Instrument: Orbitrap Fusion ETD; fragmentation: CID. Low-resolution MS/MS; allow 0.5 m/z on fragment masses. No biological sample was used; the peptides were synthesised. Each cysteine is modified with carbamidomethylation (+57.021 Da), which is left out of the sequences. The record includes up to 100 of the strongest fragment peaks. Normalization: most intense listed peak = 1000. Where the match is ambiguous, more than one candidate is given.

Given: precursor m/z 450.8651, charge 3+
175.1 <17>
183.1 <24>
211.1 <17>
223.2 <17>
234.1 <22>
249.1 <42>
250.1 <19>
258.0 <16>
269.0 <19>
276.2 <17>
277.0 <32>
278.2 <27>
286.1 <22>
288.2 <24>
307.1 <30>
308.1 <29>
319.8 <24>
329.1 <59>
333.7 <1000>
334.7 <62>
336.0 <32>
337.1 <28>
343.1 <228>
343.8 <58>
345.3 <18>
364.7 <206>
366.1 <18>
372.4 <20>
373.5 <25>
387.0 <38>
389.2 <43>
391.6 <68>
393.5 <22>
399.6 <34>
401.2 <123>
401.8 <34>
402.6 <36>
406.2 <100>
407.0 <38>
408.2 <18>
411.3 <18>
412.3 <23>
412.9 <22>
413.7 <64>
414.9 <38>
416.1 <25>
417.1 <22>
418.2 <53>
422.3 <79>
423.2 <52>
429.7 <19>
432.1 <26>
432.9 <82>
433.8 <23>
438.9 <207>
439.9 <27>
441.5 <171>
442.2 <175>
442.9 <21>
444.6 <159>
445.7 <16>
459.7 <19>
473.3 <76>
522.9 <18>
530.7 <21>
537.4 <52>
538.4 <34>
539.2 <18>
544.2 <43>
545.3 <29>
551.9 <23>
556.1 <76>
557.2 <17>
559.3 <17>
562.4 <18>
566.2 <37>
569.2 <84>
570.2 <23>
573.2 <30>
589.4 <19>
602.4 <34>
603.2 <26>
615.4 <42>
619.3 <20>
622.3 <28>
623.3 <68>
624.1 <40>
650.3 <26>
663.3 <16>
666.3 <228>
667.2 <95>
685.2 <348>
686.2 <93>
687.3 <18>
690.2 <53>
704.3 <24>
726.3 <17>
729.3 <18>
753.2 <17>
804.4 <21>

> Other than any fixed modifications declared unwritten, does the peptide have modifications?
No modifications to list.

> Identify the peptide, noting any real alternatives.
MHTGEEPYVCK (confident)

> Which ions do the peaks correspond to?
333.7: y5++
685.2: b6
343.1: b6++
666.3: y5
406.2: y3
667.2: y5 13C
686.2: b6 13C
569.2: y4
556.1: b5
407.0: y3 13C
307.1: y2
570.2: y4 13C
557.2: b5 13C

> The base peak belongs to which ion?
It is y5++ at m/z 333.7: the last 5 residues (PYVCK), charge 2+.

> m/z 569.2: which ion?
m/z 569.2 is labelled y4, which refers to the last 4 residues (YVCK), charge 1+.